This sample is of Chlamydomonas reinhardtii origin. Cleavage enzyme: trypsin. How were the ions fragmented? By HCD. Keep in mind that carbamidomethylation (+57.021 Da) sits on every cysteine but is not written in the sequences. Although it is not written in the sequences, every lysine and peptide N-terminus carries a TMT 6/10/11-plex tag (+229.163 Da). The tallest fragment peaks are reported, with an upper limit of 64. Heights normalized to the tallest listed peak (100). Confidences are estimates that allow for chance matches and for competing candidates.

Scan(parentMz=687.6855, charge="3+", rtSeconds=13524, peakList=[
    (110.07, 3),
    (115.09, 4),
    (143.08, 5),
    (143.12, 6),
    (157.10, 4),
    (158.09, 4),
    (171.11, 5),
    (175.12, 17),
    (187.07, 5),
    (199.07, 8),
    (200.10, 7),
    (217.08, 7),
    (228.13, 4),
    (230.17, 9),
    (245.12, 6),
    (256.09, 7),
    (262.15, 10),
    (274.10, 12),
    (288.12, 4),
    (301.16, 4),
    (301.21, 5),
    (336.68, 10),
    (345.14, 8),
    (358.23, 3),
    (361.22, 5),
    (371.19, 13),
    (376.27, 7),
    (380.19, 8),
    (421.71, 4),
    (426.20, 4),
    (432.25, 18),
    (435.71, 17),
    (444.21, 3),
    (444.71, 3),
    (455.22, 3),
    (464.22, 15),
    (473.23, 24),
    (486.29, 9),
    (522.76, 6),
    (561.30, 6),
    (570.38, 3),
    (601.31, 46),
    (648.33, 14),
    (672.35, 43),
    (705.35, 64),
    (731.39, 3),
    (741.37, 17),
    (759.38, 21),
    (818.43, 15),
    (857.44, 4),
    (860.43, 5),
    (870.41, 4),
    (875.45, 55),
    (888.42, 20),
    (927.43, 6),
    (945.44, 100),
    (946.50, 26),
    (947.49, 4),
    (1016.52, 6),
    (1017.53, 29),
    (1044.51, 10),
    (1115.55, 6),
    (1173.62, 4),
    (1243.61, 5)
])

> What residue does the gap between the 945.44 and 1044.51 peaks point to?
The residue mass of valine (V) is 99.07, which matches the gap of 99.07.

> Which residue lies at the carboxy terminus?
R (arginine).

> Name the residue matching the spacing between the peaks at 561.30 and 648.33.
Delta = 87.03; match: serine (S) (residue mass 87.03).

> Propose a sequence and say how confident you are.
AGQDASEGVAAGLGSEAVSR
Reliability: firm

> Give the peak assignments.
y(1) 175.12
y(2) 262.15
y(3) 361.22
y(4) 432.25
y(5) 561.30
y(6) 648.33
y(7) 705.35
y(8) 818.43
y(9) 875.45
y(11) 1017.53
y(13) 1173.62
b(1) 301.21
b(2) 358.23
b(3) 486.29
b(4) 601.31
b(5) 672.35
b(6) 759.38
b(7) 888.42
b(8) 945.44
b(9) 1044.51
b(10) 1115.55
b(12) 1243.61
y(1)-NH3 158.09
y(2)-NH3 245.12
y(9)-H2O 857.44
b(6)-H2O 741.37
b(7)-H2O 870.41
b(8)-H2O 927.43
a(6) 731.39
a(7) 860.43
a(9) 1016.52
int AA-CO 115.09
int AA 143.08
int VA-CO 143.12
int GV 157.10
int VA 171.11
int DA 187.07
int SE-H2O 199.07
int AAG 200.10
int SE 217.08
int GVA 228.13
int DAS-H2O 256.09
int DAS 274.10
int ASE 288.12
int ASEG 345.14
whole tag 230.17